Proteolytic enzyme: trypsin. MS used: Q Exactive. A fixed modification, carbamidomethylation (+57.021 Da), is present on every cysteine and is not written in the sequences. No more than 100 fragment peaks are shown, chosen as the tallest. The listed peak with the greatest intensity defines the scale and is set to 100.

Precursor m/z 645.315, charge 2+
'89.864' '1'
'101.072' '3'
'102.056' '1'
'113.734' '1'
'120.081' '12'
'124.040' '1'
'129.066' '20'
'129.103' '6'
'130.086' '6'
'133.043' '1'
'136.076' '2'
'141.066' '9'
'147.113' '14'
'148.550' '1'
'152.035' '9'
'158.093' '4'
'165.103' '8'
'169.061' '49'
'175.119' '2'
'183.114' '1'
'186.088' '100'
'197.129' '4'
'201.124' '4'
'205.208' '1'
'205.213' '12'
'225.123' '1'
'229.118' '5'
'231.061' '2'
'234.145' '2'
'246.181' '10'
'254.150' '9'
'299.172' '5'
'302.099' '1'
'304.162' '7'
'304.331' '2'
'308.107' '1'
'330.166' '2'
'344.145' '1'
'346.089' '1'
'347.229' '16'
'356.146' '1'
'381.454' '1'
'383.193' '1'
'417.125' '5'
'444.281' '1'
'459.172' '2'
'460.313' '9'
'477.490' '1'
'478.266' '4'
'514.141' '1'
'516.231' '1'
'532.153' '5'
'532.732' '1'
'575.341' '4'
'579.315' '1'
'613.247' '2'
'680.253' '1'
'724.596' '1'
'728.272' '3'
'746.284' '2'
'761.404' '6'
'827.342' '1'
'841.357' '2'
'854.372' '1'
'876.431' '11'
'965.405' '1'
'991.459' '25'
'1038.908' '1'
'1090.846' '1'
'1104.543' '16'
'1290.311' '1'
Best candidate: GQLDDDADITVK, confident
Mods: none; Calculated mass: 1288.6147 Da; Observed mass: 1288.615 Da; Stretches of unproven order: G1-Q2, D6-A7
Fragment annotation: {"101.07": "immonium Q", "129.10": "y1-H2O", "130.09": "y1-NH3", "147.11": "y1", "158.09": "a2", "169.06": "b2-NH3", "183.11": "int(TV-H2O)", "186.09": "b2", "201.12": "int(TV)", "229.12": "int(LD)", "231.06": "int(DD)", "246.18": "y2", "299.17": "b3", "302.10": "int(DDA)", "330.17": "int(DIT)", "344.15": "int(LDD)", "346.09": "int(DDD)", "347.23": "y3", "417.13": "int(DDDA)", "459.17": "int(LDDD)", "460.31": "y4", "575.34": "y5", "761.40": "y7", "876.43": "y8", "991.46": "y9", "1104.54": "y10"}